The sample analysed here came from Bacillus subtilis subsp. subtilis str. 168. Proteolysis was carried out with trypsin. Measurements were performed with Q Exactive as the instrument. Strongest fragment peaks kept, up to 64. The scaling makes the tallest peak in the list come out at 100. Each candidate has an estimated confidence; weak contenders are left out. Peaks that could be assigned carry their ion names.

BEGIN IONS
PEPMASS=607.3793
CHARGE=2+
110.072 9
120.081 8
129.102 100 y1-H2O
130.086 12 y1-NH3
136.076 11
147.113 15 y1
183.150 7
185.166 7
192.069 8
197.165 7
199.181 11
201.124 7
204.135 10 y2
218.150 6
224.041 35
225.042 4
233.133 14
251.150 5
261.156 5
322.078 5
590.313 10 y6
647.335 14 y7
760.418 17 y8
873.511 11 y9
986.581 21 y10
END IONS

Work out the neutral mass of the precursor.
1212.744 Da, which is the difference m/z − 1.00728 multiplied by 2.

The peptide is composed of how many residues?
The peptide has 12 residues.

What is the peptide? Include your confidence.
KVLLLGSGELGK (almost certain)